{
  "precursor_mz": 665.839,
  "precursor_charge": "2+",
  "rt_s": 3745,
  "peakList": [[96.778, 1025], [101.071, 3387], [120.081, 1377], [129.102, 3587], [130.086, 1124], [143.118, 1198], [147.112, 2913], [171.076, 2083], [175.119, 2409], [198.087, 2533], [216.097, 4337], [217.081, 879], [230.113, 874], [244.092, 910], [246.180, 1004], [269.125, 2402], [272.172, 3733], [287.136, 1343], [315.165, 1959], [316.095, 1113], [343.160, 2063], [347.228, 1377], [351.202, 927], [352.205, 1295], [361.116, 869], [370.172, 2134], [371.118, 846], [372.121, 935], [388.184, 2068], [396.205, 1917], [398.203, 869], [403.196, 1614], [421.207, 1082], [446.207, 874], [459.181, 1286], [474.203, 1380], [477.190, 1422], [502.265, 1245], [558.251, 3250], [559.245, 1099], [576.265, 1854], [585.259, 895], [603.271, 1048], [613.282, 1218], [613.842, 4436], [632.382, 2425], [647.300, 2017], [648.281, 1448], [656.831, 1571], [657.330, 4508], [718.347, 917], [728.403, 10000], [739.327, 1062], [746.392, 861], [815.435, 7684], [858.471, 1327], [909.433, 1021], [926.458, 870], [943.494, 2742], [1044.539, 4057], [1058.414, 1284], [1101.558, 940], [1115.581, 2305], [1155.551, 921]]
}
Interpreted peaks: 101.07 is a1, 175.12 is y1, 198.09 is b2-H2O, 216.10 is b2, 230.11 is int. TQ, 269.13 is b3-H2O, 287.14 is b3, 370.17 is b4-H2O, 388.18 is b4, 585.26 is b6-H2O, 603.27 is b6, 656.83 is p-H2O++, 657.33 is p-NH3++, 728.40 is y8, 815.44 is y9, 943.49 is y10, 1044.54 is y11, 1115.58 is y12
Rank 1: (cam)-ASATQSPGGTGALR, less likely, 30%
Precursor neutral mass: 1329.663 Da

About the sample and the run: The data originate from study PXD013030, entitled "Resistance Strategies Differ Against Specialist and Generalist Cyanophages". Sample details: organism: Synechococcus; treatment: cyanophage infection. enzyme=trypsin. Fragmentation was carried out by HCD, with Q Exactive as the instrument.